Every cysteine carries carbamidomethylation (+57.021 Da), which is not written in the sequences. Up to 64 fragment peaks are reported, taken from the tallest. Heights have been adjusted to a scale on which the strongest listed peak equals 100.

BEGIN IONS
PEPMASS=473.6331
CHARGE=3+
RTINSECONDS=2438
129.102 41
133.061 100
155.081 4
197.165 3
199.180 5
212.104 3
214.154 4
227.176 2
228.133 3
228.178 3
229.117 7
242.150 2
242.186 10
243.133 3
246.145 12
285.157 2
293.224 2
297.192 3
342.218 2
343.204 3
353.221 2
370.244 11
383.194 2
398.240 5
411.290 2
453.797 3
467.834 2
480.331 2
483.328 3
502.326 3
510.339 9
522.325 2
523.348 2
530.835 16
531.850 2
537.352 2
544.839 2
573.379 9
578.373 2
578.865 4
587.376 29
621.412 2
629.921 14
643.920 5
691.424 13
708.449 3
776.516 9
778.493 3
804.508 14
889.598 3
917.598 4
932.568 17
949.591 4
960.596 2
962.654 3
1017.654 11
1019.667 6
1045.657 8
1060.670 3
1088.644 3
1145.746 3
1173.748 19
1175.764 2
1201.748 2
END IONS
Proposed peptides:
1. IKQIPRILGPGLN (confidence 0.99)
PTMs: none
Mass error: +0.4 ppm
Bonds covered: 7 of 12
Organism: Homo sapiens
Cleavage: one end was not made by the enzyme
Order not fixed by the main ion series: I1-K2, P5-L8, P10-G11
Identified fragments:
m/z 133.061: y1
m/z 246.145: y2
m/z 242.186: b2
m/z 370.244: b3
m/z 483.328: b4
m/z 962.654: b8
m/z 1019.667: b9
m/z 510.339: b9++
m/z 1173.748: b11
m/z 587.376: b11++
m/z 643.920: b12++
m/z 228.133: y2-H2O
m/z 229.117: y2-NH3
m/z 285.157: y3-H2O
m/z 383.194: y4-NH3
m/z 353.221: b3-NH3
m/z 578.373: b11-H2O++
m/z 578.865: b11-NH3++
m/z 1145.746: a11
m/z 155.081: GP internal
m/z 199.180: IL-CO internal
m/z 212.104: GPG internal
m/z 214.154: QI-CO internal
m/z 227.176: IL internal
m/z 242.150: QI internal
m/z 480.331: IPRI internal
m/z 537.352: PRILG internal

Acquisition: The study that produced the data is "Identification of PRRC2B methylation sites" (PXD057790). The sample was sourced from Homo sapiens. Recorded for this sample: strain: HEK 293T; extract: chymotrypsin digest. Cleaved with chymotrypsin. MS instrument: Q Exactive | fragmentation: HCD.